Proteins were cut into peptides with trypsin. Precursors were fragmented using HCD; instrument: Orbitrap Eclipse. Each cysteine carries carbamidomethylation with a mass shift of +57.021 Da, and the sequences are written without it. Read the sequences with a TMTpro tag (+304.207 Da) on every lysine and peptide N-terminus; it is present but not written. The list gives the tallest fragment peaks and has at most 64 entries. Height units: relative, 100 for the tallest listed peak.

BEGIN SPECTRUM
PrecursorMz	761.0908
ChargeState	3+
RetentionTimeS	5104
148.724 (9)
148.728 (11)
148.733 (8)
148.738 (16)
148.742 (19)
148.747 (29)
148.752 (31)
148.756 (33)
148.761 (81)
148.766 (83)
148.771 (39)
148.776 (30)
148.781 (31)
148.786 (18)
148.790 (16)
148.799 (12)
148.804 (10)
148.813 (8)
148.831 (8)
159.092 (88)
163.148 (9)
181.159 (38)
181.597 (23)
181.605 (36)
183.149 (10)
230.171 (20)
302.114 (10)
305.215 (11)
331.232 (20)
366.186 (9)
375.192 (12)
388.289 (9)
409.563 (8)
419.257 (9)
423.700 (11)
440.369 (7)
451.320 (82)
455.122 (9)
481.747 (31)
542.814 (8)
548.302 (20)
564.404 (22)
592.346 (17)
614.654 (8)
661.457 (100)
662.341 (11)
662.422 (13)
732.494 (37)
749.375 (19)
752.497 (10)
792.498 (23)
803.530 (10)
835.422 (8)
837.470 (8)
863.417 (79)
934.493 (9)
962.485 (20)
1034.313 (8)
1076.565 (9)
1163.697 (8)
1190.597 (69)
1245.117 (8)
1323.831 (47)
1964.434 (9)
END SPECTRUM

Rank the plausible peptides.
  NENSNVLDWLMPLK [99%]

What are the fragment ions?
* 451.320 = y1 +K
* 564.404 = y2 +L
* 661.457 = y3 +P
* 331.232 = y3 2+
* 792.498 = y4 +M
* 419.257 = b1 +N
* 548.302 = b2 +E
* 662.341 = b3 +N
* 749.375 = b4 +S
* 863.417 = b5 +N
* 962.485 = b6 +V
* 1190.597 = b8 +LD
* 835.422 = a5
* 934.493 = a6
* 159.092 = imm. W
* 305.215 = intact tag